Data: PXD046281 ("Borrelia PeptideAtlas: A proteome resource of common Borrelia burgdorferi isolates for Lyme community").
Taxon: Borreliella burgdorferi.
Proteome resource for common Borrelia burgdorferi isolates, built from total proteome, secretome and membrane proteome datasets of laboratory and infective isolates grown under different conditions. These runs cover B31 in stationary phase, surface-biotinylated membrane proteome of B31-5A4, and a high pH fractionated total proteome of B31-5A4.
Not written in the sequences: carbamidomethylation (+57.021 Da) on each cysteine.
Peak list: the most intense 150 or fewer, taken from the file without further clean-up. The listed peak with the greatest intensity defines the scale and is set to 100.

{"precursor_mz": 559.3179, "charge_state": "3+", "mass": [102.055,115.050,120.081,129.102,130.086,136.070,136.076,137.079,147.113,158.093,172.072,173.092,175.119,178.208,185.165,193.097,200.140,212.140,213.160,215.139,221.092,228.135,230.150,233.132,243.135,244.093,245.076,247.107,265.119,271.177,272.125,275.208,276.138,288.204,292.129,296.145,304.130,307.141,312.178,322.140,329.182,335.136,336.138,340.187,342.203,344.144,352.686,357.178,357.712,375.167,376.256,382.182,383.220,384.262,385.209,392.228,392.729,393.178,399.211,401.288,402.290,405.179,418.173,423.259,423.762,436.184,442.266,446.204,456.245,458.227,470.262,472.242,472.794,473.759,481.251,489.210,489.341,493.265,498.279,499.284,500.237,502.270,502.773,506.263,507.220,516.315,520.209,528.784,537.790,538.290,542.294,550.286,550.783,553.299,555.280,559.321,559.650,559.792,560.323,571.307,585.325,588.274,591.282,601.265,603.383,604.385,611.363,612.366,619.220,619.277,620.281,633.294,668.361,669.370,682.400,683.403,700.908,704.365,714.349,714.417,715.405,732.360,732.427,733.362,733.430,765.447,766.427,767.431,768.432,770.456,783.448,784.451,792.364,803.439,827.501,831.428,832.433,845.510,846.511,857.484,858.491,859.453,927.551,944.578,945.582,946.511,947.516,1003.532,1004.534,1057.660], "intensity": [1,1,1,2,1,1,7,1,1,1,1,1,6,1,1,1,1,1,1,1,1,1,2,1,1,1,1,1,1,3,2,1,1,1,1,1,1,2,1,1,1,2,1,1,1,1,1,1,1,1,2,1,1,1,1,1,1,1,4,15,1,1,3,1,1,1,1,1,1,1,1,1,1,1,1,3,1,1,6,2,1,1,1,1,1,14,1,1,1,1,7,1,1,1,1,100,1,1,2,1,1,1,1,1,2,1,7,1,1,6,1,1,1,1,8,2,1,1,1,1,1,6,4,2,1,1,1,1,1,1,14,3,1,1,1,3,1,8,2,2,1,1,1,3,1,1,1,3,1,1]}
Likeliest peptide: M(+15.99)KEDVLVLENITKK
Reliability: near certain
Modified residues: oxidation on M1 | Error: +5.5 ppm | Explained intensity: 51% | Bond coverage: 12 of 13 | Precursor neutral mass: 1674.932 Da
Assigned peaks:
ion	m/z
E immonium	102.055
y1-H2O	129.102
y1-NH3	130.086
y1	147.113
b2-CH4SO	212.140
y2	275.208
b2	276.138
int NIT	329.182
int VLE	342.203
int EDV	344.144
int LEN	357.178
y6-H2O^2	357.712
y3	376.256
b3	405.179
y7^2	423.259
y7^2+i	423.762
int VLEN	456.245
int ENIT	458.227
int LENI	470.262
int KEDV	472.242
y8^2	472.794
y4	489.341
b4	520.209
b5-CH4SO	555.280
parent^3	559.321
parent^3+i	559.650
a5	591.282
b5-H2O	601.265
y5	603.383
y5+i	604.385
b5	619.277
b5+i	620.281
b6-CH4SO	668.361
b6-CH4SO+i	669.370
y12^2	700.908
a6	704.365
b6-H2O	714.349
y6-H2O	714.417
y6-NH3	715.405
b6	732.360
y6	732.427
b6+i	733.362
y6+i	733.430
b7-CH4SO	767.431
b7-CH4SO+i	768.432
a7	803.439
y7-H2O	827.501
b7	831.428
b7+i	832.433
y7	845.510
y7+i	846.511
y8-NH3	927.551
y8	944.578
y8+i	945.582
y9	1057.660